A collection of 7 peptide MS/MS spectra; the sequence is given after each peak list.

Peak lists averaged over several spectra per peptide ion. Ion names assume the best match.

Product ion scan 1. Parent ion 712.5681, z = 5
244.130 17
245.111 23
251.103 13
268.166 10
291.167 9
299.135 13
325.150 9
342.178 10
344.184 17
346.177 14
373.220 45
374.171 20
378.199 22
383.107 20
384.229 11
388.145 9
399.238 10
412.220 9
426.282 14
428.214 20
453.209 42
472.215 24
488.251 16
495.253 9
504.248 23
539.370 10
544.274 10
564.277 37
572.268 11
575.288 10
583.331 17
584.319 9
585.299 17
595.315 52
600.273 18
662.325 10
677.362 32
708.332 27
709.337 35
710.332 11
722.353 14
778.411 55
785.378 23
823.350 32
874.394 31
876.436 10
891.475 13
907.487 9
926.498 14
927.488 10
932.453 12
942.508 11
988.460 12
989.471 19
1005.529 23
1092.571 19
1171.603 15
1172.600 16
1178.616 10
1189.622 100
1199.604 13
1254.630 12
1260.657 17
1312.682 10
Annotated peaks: {"y11": 1189.62, "y7": 778.41, "y11(2+)": 595.32, "y5": 564.28, "y6": 677.36, "b5": 472.22, "b8": 785.38, "y9": 1005.53, "y4": 378.20, "internal-PEF": 374.17, "internal-NAIE": 428.21, "b10": 989.47, "y10": 1092.57, "y12": 1260.66, "b6": 585.30, "internal-TLWS": 488.25, "y11-17": 1172.60, "y11-18": 1171.60, "internal-PSN": 299.14, "b12": 1199.60, "b9": 932.45, "b13": 1312.68, "internal-PEFLG": 544.27, "internal-GPL": 268.17, "internal-PSNL": 412.22, "y3": 291.17}
Putative IDs:
* ASQNAIEAFGPLLPEFLGGSADLAPSNLTLWSGSK - 0.99

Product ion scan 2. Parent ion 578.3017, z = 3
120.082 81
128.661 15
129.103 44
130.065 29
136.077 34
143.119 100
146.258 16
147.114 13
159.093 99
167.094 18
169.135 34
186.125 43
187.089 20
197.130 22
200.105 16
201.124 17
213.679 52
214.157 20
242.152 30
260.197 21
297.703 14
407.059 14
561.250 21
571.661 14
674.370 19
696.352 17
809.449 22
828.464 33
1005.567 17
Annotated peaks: {"imm(W)": 159.09, "y1-18": 129.10, "imm(Y)": 136.08, "y7": 809.45, "y2": 260.20, "y9": 1005.57, "y6": 696.35, "b2": 200.11, "y1": 147.11}
Putative IDs:
* AQGDAVWPVLSYADIK - 0.90

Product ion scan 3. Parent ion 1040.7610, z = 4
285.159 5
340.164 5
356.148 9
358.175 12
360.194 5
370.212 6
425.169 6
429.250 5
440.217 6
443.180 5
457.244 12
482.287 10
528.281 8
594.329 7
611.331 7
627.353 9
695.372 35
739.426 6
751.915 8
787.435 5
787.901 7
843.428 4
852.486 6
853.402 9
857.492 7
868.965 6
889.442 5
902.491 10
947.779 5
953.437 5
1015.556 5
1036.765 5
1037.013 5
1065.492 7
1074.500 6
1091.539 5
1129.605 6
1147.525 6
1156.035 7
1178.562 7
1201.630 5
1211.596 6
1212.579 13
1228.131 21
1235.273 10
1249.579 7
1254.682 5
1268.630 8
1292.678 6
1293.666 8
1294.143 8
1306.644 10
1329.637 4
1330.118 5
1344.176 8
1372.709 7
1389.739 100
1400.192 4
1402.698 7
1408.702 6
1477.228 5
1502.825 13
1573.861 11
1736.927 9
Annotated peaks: {"y11": 1389.74, "y11(2+)": 695.37, "y20(2+)": 1228.13, "y12": 1502.83, "b21(2+)": 1212.58, "b4": 457.24, "b3": 358.18, "y13": 1573.86, "y31(3+)": 1235.27, "y7": 902.49, "y4": 482.29, "internal-PEE": 356.15, "b15(2+)": 853.40, "y14": 1736.93, "b6": 627.35, "y22(2+)": 1344.18, "y21(2+)": 1293.67, "y12(2+)": 751.92, "b5": 528.28, "y29(3+)": 1178.56, "b20(2+)": 1156.04, "b19-18(2+)": 1065.49, "y11-17": 1372.71, "b14(2+)": 787.90, "y5": 611.33, "y9": 1129.61, "y10": 1292.68, "b19(2+)": 1074.50, "b4-17": 440.22, "y30(3+)": 1211.60, "y14(2+)": 868.97, "y6(2+)": 370.21, "y6": 739.43, "b20-17(2+)": 1147.53, "a4": 429.25, "b3-18": 340.16, "y13(2+)": 787.44, "internal-NVA": 285.16, "b23(2+) isotope": 1330.12, "b8": 889.44, "internal-PEES": 443.18, "b23(2+)": 1329.64}
Putative IDs:
* DKNVAVFDTAFHQTMPEESYLYALPYNLYKEHGIR - 0.99

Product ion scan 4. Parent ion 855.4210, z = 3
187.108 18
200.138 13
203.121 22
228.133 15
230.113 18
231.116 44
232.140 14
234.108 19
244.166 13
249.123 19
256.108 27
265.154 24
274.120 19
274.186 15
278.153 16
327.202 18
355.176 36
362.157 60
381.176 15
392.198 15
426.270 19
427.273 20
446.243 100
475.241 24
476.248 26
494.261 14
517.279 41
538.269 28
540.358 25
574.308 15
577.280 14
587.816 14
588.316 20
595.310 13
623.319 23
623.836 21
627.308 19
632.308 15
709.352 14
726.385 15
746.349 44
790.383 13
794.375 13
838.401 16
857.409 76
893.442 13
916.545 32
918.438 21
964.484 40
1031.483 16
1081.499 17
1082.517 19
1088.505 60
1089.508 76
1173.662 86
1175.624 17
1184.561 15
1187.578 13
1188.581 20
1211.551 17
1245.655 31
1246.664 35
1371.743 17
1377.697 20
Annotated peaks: {"y4": 446.24, "y11 isotope": 1089.51, "y11": 1088.51, "y7": 746.35, "y5": 517.28, "b12": 1246.66, "b12(2+)": 623.84, "b13": 1377.70, "b11(2+)": 588.32, "y23-18(2+)": 1188.58, "y21(2+)": 1082.52, "b11": 1175.62, "y2": 278.15, "y10": 1031.48, "y6": 632.31, "a3": 244.17, "y12": 1187.58}
Putative IDs:
* AVTELN[Deamidated]QHAPLAMVGDGINDAPAMK - 0.85

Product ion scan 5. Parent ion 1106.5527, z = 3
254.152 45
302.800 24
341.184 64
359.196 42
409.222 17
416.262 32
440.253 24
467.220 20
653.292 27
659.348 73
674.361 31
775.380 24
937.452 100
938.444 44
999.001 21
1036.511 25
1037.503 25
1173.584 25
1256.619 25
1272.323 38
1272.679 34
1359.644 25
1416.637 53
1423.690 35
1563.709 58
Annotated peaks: {"y7": 937.45, "y5": 659.35, "b4-18": 341.18, "y13": 1563.71, "y12": 1416.64, "b3-18": 254.15, "y7 isotope": 938.44, "b4": 359.20, "y25(2+)": 1423.69, "b24(2+)": 1272.68, "y3": 416.26, "b7-18": 674.36, "y9": 1173.58, "y11": 1359.64, "y8 isotope": 1037.50, "y8": 1036.51}
Putative IDs:
* ASISLGYIGIHETIN[Deamidated]ALFGGEHVYDNEQLR - 0.90

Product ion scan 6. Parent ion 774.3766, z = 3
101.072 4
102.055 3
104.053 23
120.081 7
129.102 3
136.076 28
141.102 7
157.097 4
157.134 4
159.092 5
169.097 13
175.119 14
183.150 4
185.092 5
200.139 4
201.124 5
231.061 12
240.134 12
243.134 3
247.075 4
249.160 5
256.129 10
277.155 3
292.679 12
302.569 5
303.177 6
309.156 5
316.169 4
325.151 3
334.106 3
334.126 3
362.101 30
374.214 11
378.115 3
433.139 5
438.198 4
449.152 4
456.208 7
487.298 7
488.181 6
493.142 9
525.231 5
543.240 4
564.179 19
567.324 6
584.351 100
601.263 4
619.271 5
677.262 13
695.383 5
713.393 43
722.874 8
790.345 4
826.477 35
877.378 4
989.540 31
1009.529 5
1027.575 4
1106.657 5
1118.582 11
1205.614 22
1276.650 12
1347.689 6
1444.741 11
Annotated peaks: {"y5": 584.35, "y6": 713.39, "y7": 826.48, "y8": 989.54, "b3": 362.10, "imm(Y)": 136.08, "imm(M)": 104.05, "y10": 1205.61, "b5": 564.18, "y1": 175.12, "b6": 677.26, "internal-PA": 169.10, "y11": 1276.65, "internal-PAA": 240.13, "y5(2+)": 292.68, "b2": 231.06, "y9": 1118.58, "y3": 374.21, "y13": 1444.74, "internal-SPA": 256.13, "b4": 493.14, "y13(2+)": 722.87, "internal-PAASE": 456.21, "y4": 487.30, "internal-PA-28": 141.10, "y12": 1347.69, "y2": 303.18, "y5-17": 567.32, "y6-18": 695.38, "internal-SP": 185.09, "internal-YL-28": 249.16, "internal-PAASEY": 619.27, "internal-LS": 201.12, "b7": 790.35, "internal-MAL": 316.17, "internal-SP-28": 157.10, "b8": 877.38, "internal-DMMA": 449.15, "internal-DM": 247.08, "imm(Q)": 101.07, "a3": 334.11, "imm(E)": 102.06, "internal-MMA": 334.13, "internal-DMM": 378.12, "internal-LE": 243.13, "internal-YL": 277.16}
Putative IDs:
* DDMMALLSPAASEYLEPLAQR - 0.99

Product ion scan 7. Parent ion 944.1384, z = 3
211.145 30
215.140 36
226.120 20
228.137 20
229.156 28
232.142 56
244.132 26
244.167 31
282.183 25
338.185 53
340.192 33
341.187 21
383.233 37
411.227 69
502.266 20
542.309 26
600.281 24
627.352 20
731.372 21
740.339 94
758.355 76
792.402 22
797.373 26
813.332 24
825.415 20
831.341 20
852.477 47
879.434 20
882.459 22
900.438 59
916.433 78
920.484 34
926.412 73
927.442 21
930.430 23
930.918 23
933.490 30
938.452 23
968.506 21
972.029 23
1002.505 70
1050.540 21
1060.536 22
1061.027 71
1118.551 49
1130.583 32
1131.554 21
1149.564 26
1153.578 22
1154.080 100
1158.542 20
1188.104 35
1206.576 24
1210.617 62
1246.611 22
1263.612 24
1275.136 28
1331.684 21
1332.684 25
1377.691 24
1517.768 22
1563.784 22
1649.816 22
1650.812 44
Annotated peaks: {"y21(2+)": 1154.08, "y19(2+)": 1061.03, "b4": 411.23, "y22(2+)": 1210.62, "y2": 232.14, "y20(2+)": 1118.55, "y14": 1650.81, "a4": 383.23, "y8": 920.48, "internal-PLE": 340.19, "y23(2+)": 1275.14, "y10": 1149.56, "b3": 282.18, "y12": 1377.69, "prec-17(3+)": 938.45, "y13": 1563.78, "y7": 792.40, "y15(2+)": 882.46, "y11-18": 1246.61, "y24(2+)": 1331.68, "y17(2+)": 968.51, "y10-18": 1131.55, "b11-17": 1050.54}
Putative IDs:
* APLEIADGQATISWLN[Deamidated]NDKGFQLDGR - 0.90
* APLEIADGQATISWLNN[Deamidated]DKGFQLDGR - 0.10
The peaks do not settle the modification site.

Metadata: The origin of the sample is Escherichia coli. Fragmentation: HCD.